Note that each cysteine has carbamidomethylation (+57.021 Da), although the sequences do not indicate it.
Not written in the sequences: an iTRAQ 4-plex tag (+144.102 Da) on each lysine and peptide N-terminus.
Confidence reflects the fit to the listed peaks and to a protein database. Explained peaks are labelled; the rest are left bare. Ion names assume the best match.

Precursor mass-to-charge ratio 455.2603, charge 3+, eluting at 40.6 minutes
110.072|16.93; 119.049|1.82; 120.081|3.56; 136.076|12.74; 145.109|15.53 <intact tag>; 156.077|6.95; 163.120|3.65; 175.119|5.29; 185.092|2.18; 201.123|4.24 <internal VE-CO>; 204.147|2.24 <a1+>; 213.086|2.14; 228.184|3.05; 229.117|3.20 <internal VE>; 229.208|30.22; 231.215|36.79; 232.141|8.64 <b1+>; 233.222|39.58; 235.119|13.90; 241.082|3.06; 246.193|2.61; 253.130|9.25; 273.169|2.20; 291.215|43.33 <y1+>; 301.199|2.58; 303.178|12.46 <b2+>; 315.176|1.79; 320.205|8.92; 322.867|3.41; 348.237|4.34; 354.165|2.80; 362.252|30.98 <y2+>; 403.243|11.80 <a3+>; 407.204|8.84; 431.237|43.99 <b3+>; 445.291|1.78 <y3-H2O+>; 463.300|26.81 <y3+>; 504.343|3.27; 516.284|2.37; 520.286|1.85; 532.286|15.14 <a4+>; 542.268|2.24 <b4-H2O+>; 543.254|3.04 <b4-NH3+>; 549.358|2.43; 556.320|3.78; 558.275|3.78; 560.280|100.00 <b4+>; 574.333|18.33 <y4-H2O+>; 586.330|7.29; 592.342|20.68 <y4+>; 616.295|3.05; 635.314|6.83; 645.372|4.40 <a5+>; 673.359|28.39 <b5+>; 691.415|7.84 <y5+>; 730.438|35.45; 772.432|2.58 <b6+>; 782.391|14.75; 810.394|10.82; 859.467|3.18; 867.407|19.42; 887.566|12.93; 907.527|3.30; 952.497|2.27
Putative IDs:
- SAQEIVETAK, probability 0.99
Chemical formula: C53[13C]6H102N14[15N]2O20
Intensity explained: 53%
Order not shown by the fragments: none

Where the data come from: Taxon: Neisseria gonorrhoeae. Recorded for this sample: material: cells; medium: GC agar; time: 20 h growth; extract: whole-cell lysate, tryptic peptides; itraq channels: reference strain ATCC 49226 (114) and three cephalosporin-resistant clinical isolates (115, 116, 117). Proteins were cut into peptides with trypsin. Run on Q Exactive.